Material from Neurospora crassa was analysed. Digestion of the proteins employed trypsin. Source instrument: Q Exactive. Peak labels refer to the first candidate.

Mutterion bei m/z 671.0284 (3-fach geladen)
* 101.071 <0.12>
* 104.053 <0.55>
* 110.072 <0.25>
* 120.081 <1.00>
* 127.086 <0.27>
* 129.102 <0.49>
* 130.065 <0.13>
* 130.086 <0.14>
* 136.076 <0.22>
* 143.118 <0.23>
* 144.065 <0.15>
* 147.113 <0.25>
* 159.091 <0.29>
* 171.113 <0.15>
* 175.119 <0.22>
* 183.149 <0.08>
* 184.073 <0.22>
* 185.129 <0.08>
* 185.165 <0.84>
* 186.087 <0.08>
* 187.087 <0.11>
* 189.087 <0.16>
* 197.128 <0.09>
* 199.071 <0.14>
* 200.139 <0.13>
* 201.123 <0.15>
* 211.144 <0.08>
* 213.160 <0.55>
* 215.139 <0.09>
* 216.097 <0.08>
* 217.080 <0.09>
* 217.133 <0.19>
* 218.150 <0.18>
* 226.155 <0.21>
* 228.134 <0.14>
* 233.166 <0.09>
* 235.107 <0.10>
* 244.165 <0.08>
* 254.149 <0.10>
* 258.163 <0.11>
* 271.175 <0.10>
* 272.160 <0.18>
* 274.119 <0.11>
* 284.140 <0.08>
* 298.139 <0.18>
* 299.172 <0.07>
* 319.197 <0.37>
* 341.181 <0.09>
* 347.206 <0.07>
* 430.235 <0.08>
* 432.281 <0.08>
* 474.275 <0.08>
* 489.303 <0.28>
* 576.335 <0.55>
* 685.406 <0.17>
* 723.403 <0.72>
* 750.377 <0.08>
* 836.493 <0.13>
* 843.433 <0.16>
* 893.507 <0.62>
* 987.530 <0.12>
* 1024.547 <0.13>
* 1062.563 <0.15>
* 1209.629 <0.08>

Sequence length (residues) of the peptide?
21 residues in total.

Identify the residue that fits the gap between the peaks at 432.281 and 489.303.
The two peaks differ by 57.022; this matches glycine (G), residue mass 57.021.

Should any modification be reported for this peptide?
None.

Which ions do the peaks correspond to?
147.113 [y1 +K], 218.150 [y2 +A], 319.197 [y3 +T], 432.281 [y4 +L], 489.303 [y5 +G], 576.335 [y6 +S], 723.403 [y7 +F], 836.493 [y8 +L], 893.507 [y9 +G], 1024.547 [y10 +M], 1209.629 [y13 +GGA], 213.160 [b2 +IV], 987.530 [b11], 129.102 [y1-H2O], 130.086 [y1-NH3], 200.139 [y2-H2O], 201.123 [y2-NH3], 185.165 [a2], 143.118 [int(IG-CO)], 171.113 [int(IG)], 186.087 [int(QG)], 197.128 [int(LT-H2O)], 215.139 [int(LT)], 216.097 [int(SQ)], 228.134 [int(IGG)], 235.107 [int(FS)], 254.149 [int(GLT-H2O)], 272.160 [int(GLT)], 101.071 [Imm-Q], 104.053 [Imm-M], 120.081 [Imm-F]

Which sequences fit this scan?
IVIGGFSQGGAMGLFSGLTAK - 99%